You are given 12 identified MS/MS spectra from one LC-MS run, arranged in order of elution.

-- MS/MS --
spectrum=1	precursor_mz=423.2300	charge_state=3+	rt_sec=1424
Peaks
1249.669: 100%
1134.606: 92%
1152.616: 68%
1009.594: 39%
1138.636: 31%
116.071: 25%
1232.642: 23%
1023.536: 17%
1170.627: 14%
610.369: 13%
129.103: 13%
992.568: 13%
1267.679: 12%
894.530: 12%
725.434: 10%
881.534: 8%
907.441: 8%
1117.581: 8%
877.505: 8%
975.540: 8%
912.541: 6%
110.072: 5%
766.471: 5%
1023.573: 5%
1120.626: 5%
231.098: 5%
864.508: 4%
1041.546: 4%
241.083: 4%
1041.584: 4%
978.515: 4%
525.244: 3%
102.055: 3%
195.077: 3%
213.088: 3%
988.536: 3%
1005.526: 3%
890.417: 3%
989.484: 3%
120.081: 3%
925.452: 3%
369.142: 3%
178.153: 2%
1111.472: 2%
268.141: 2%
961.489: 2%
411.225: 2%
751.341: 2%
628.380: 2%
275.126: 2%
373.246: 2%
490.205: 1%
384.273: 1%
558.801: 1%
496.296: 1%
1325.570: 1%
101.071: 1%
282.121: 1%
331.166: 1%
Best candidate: EEQRPERVKP (confidence 99%)
Bonds covered: 7 of 9
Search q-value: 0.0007
Peak labels:
116.071,y1
628.380,y5
725.434,y6
881.534,y7
1009.594,y8
1138.636,y9
925.452,b7
1152.616,b9
610.369,y5-H2O
864.508,y7-NH3
992.568,y8-NH3
496.296,y8-H2O^2+
1120.626,y9-H2O
241.083,b2-H2O
369.142,b3-H2O
525.244,b4-H2O
751.341,b6-H2O
907.441,b7-H2O
1134.606,b9-H2O
102.055,a1
231.098,a2
1267.679,precursor
384.273,int. RVK
101.071,immonium Q

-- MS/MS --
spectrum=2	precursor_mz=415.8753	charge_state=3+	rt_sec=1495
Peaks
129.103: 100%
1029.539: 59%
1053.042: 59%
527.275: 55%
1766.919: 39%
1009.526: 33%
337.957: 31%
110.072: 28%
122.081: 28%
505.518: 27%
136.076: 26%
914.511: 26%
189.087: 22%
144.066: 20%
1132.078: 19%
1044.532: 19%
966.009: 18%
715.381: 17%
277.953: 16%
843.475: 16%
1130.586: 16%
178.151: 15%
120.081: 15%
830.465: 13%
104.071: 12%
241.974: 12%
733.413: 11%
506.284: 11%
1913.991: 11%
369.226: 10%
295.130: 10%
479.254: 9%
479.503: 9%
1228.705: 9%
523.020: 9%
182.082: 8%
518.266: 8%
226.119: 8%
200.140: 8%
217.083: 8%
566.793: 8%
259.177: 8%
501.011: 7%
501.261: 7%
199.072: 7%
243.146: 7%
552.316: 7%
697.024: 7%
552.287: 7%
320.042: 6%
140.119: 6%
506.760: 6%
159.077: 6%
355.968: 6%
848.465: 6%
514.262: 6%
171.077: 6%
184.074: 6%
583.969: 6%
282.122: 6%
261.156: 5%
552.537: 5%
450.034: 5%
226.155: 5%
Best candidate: DTDAKYKNKY (confidence 99%)
Bonds covered: 7 of 9
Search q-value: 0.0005
Peak labels:
182.082,y1
552.316,y4
715.381,y5
843.475,y6
914.511,y7
1029.539,y8
1130.586,y9
217.083,b2
506.760,y8-NH3^2+
199.072,b2-H2O
189.087,a2
136.076,immonium Y

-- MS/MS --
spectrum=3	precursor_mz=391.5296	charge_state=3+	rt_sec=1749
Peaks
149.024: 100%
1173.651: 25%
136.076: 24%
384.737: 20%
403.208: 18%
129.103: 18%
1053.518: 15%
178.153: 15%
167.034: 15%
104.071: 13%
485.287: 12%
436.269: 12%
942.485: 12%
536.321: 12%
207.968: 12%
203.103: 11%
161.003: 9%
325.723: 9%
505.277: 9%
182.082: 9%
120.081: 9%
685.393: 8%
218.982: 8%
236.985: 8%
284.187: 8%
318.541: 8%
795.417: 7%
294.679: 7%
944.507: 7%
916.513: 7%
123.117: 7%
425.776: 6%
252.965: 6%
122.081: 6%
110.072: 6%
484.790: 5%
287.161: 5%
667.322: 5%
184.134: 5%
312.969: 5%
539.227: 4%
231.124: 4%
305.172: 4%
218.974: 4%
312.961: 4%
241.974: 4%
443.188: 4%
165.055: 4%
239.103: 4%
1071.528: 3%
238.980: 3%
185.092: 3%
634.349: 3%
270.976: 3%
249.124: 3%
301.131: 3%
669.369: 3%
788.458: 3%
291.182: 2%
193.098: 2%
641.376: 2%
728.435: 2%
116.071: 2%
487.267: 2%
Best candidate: TEFKKHYGY (confidence 99%)
Bonds covered: 7 of 8
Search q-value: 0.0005
Peak labels:
182.082,y1
239.103,y2
539.227,y4
667.322,y5
795.417,y6
942.485,y7
1071.528,y8
1053.518,y8-H2O
203.103,a2
110.072,immonium H
120.081,immonium F
136.076,immonium Y

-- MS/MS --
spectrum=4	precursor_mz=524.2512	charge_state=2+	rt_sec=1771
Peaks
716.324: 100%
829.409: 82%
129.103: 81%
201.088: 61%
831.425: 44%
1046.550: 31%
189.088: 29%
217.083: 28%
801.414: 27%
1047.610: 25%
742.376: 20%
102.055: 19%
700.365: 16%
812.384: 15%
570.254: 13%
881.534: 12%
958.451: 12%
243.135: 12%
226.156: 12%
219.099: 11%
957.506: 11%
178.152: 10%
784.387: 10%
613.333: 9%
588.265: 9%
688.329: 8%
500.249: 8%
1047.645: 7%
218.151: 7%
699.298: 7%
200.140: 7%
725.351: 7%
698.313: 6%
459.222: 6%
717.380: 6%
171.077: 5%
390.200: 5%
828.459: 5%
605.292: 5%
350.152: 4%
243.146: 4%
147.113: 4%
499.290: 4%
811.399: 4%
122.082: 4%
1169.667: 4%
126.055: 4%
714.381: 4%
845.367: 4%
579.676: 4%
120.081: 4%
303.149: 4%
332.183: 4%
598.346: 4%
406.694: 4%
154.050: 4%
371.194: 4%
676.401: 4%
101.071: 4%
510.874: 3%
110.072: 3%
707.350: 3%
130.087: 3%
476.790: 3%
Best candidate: SENKEQLEA (confidence 99%)
Bonds covered: 7 of 8
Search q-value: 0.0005
Peak labels:
219.099,y2
332.183,y3
717.380,y6
831.425,y7
217.083,b2
459.222,b4
588.265,b5
716.324,b6
829.409,b7
958.451,b8
201.088,y2-H2O
570.254,b5-H2O
698.313,b6-H2O
699.298,b6-NH3
350.152,b6-NH3^2+
811.399,b7-H2O
812.384,b7-NH3
406.694,b7-NH3^2+
189.088,a2
688.329,a6
801.414,a7
243.135,int. LE
243.146,int. NK
371.194,int. EQL
499.290,int. KEQL
500.249,int. NKEQ
101.071,immonium Q
102.055,immonium E

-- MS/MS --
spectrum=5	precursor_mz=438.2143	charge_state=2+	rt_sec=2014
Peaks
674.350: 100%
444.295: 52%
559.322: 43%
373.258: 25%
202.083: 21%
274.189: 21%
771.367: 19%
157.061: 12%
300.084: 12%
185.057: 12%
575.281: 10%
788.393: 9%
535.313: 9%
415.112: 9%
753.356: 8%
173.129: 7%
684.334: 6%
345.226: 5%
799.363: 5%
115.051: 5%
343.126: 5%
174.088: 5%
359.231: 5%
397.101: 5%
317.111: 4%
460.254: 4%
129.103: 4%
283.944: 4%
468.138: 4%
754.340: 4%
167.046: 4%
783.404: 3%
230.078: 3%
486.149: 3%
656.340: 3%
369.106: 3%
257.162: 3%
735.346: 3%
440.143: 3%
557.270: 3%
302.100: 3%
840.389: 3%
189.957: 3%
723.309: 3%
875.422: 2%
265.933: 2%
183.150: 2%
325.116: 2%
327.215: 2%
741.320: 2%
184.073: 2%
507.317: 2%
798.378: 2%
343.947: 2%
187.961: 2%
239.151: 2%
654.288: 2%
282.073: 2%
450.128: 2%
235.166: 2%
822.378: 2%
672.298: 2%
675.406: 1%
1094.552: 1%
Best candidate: SNDDAVRV (confidence 99%)
Bonds covered: 6 of 7
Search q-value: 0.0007
Peak labels:
274.189,y2
373.258,y3
444.295,y4
559.322,y5
674.350,y6
788.393,y7
202.083,b2
317.111,b3
257.162,y2-NH3
656.340,y6-H2O
771.367,y7-NH3
184.073,b2-H2O
185.057,b2-NH3
300.084,b3-NH3
415.112,b4-NH3
486.149,b5-NH3
741.320,b7-NH3
174.088,a2
875.422,precursor
230.078,int. ND
302.100,int. DDA
327.215,int. AVR

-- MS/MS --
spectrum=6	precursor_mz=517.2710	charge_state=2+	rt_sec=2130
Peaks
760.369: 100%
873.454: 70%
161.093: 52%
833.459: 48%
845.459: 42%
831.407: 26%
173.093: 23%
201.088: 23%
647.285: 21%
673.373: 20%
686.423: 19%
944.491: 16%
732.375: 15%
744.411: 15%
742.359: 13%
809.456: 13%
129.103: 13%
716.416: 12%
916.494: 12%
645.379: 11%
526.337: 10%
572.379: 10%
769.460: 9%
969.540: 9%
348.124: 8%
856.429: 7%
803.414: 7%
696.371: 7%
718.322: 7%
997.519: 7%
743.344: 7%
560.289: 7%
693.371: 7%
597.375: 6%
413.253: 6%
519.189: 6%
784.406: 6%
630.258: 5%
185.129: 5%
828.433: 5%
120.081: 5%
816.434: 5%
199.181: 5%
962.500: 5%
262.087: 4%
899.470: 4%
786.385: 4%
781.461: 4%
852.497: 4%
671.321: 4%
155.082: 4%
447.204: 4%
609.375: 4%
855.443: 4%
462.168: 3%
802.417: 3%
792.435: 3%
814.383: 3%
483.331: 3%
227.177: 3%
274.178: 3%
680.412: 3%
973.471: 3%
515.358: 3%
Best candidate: AEM[Oxidation]NGKLIAA (confidence 99%)
Bonds covered: 9 of 9
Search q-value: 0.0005
Peak labels:
161.093,y2
274.178,y3
515.358,y5
572.379,y6
686.423,y7
833.459,y8
962.500,y9
201.088,b2
348.124,b3
462.168,b4
519.189,b5
647.285,b6
760.369,b7
873.454,b8
944.491,b9
769.460,y8-CH4SO
816.434,y8-NH3
630.258,b6-NH3
696.371,b7-CH4SO
742.359,b7-H2O
743.344,b7-NH3
809.456,b8-CH4SO
855.443,b8-H2O
856.429,b8-NH3
173.093,a2
732.375,a7
845.459,a8
916.494,a9
185.129,int. IA
199.181,int. LI-CO
227.177,int. LI
262.087,int. M[Oxidation]N
413.253,int. NGKL
447.204,int. M[Oxidation]NGK

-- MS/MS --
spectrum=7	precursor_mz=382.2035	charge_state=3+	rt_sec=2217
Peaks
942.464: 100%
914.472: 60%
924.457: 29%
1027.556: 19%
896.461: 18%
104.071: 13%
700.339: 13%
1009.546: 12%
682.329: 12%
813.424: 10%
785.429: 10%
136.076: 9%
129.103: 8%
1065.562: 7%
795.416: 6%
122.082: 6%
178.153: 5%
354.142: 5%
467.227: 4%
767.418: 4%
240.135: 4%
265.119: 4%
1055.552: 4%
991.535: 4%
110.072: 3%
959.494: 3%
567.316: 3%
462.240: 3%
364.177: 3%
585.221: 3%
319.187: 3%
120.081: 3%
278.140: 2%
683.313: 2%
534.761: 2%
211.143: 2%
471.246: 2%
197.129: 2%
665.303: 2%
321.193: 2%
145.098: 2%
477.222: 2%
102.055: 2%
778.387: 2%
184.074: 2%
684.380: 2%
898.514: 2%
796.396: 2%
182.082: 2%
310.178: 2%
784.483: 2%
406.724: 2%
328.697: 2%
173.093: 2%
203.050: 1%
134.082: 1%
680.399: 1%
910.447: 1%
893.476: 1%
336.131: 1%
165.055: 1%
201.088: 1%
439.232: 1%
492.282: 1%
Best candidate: EERERLEIA (confidence 95%)
Bonds covered: 4 of 8
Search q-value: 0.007
Peak labels:
700.339,b5
813.424,b6
942.464,b7
1055.552,b8
682.329,b5-H2O
683.313,b5-NH3
795.416,b6-H2O
796.396,b6-NH3
924.457,b7-H2O
102.055,a1
785.429,a6
914.472,a7
1027.556,a8

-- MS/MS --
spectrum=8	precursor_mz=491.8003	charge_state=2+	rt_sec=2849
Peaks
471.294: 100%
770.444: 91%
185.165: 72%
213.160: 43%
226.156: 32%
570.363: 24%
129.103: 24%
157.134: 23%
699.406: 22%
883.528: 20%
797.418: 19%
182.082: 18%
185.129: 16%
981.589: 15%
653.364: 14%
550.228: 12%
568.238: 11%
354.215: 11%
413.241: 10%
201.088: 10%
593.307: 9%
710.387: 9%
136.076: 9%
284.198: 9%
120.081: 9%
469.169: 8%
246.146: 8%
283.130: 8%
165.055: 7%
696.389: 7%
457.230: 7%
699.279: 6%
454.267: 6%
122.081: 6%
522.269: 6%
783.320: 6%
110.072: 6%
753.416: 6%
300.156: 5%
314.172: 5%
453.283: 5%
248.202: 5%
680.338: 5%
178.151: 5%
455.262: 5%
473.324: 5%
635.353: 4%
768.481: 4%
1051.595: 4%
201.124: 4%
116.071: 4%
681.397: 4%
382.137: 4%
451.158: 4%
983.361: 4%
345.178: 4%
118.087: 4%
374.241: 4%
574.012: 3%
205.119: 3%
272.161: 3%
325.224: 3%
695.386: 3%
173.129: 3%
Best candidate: VLAEVPKQV (confidence 99%)
Bonds covered: 8 of 8
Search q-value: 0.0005
Peak labels:
118.087,y1
246.146,y2
374.241,y3
471.294,y4
570.363,y5
699.406,y6
770.444,y7
883.528,y8
213.160,b2
284.198,b3
413.241,b4
453.283,y4-H2O
454.267,y4-NH3
681.397,y6-H2O
753.416,y7-NH3
185.165,a2
157.134,int. LA-CO
185.129,int. LA
201.088,int. AE
226.156,int. PK
300.156,int. AEV
314.172,int. LAE
325.224,int. VPK
354.215,int. PKQ

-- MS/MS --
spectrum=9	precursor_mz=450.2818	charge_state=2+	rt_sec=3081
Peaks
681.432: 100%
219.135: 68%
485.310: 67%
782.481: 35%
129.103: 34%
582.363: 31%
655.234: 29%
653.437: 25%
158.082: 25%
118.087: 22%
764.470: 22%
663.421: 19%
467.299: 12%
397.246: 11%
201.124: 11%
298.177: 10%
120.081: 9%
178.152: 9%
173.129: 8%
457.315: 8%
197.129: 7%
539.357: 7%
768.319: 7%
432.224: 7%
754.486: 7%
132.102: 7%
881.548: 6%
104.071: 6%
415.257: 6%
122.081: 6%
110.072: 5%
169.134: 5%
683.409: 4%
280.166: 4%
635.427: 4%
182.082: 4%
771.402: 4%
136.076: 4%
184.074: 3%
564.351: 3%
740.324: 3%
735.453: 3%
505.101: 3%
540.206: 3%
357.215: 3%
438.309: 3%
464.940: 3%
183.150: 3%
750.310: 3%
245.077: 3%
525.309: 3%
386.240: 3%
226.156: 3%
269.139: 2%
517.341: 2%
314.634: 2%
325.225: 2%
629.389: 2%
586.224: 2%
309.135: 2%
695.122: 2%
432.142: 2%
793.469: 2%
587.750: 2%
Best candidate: KLGSVPVTV (confidence 99%)
Bonds covered: 5 of 8
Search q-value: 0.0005
Peak labels:
118.087,y1
219.135,y2
415.257,y4
386.240,b4
485.310,b5
582.363,b6
681.432,b7
782.481,b8
201.124,y2-H2O
397.246,y4-H2O
467.299,b5-H2O
564.351,b6-H2O
663.421,b7-H2O
764.470,b8-H2O
457.315,a5
653.437,a7
754.486,a8
169.134,int. VP-CO
197.129,int. VP
280.166,int. PVT-H2O
298.177,int. PVT
357.215,int. LGSV

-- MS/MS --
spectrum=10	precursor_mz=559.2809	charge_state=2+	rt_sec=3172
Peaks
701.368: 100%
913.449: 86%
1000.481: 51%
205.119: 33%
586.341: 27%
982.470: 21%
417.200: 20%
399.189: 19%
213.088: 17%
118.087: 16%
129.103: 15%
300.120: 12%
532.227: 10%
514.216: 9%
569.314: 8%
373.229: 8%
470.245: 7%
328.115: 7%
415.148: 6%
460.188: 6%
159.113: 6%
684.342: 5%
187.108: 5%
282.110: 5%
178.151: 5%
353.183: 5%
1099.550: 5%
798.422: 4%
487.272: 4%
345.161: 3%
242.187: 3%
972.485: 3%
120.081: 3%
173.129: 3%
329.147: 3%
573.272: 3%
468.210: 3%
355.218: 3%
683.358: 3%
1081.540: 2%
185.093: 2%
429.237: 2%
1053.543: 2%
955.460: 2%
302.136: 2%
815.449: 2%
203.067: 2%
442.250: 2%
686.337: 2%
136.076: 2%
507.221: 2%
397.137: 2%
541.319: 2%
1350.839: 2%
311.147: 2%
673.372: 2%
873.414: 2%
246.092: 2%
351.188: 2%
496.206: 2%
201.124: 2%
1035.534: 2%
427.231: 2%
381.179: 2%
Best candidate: KLMNVDPDSV (confidence 99%)
Bonds covered: 8 of 9
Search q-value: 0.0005
Peak labels:
118.087,y1
205.119,y2
417.200,y4
532.227,y5
242.187,b2
373.229,b3
487.272,b4
586.341,b5
701.368,b6
351.188,b6^2+
798.422,b7
913.449,b8
1000.481,b9
187.108,y2-H2O
302.136,y3-H2O
399.189,y4-H2O
514.216,y5-H2O
355.218,b3-H2O
470.245,b4-NH3
569.314,b5-NH3
683.358,b6-H2O
684.342,b6-NH3
982.470,b9-H2O
673.372,a6
972.485,a9
185.093,int. DP-CO
203.067,int. DS
213.088,int. DP
246.092,int. MN
282.110,int. PDS-H2O
300.120,int. PDS
328.115,int. DPD
329.147,int. NVD
345.161,int. MNV
415.148,int. DPDS
460.188,int. MNVD

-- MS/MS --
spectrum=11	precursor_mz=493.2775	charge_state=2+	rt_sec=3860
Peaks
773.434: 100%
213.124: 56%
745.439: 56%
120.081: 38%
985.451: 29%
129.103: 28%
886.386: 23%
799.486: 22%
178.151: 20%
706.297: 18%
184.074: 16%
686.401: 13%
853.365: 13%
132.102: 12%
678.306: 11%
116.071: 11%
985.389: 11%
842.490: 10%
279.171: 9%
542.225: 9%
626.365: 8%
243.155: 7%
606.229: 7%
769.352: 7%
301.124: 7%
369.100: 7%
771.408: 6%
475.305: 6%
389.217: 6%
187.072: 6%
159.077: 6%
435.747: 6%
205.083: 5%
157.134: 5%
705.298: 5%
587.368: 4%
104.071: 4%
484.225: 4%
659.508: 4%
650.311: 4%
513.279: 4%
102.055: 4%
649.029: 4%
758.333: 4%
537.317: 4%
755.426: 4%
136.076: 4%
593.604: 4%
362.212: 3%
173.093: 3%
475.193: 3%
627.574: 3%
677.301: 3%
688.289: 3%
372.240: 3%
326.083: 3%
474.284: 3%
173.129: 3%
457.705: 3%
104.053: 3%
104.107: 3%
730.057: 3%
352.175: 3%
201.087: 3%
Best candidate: GELGRLFPP (confidence 99%)
Bonds covered: 6 of 8
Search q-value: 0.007
Peak labels:
116.071,y1
213.124,y2
686.401,y6
799.486,y7
187.072,b2
513.279,b5
626.365,b6
773.434,b7
435.747,b8^2+
755.426,b7-H2O
159.077,a2
745.439,a7
474.284,int. GRLF
102.055,immonium E
120.081,immonium F

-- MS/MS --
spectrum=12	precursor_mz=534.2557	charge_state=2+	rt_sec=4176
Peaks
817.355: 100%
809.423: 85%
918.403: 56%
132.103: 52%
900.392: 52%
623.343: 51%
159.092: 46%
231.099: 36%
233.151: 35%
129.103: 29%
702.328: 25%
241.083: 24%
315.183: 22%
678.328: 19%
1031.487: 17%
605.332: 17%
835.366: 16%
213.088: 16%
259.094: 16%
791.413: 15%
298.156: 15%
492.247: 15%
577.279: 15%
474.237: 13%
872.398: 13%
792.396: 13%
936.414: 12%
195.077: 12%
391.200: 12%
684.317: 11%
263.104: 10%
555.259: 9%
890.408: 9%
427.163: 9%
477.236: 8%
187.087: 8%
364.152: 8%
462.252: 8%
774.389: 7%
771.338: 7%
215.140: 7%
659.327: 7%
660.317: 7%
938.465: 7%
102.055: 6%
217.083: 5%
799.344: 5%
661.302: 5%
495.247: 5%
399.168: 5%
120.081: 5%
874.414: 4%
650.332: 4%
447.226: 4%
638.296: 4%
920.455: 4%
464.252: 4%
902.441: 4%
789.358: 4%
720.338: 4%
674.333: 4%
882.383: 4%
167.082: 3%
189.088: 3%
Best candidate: EEWKFDTL (confidence 99%)
Bonds covered: 7 of 7
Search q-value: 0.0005
Peak labels:
132.103,y1
233.151,y2
495.247,y4
623.343,y5
809.423,y6
938.465,y7
259.094,b2
720.338,b5
835.366,b6
936.414,b7
215.140,y2-H2O
477.236,y4-H2O
605.332,y5-H2O
791.413,y6-H2O
792.396,y6-NH3
920.455,y7-H2O
241.083,b2-H2O
427.163,b3-H2O
555.259,b4-H2O
702.328,b5-H2O
817.355,b6-H2O
918.403,b7-H2O
102.055,a1
231.099,a2
189.088,int. DT-CO
217.083,int. DT
263.104,int. FD
315.183,int. WK
364.152,int. FDT
391.200,int. KFD
462.252,int. WKF
492.247,int. KFDT
577.279,int. WKFD
120.081,immonium F
159.092,immonium W

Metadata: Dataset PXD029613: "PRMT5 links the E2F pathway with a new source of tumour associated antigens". The sample was sourced from Homo sapiens. Recorded for this sample: strain: HCT116; material: colon cancer cells. Prep note: protease digestion skipped. Acquisition instrument: Orbitrap Fusion Lumos.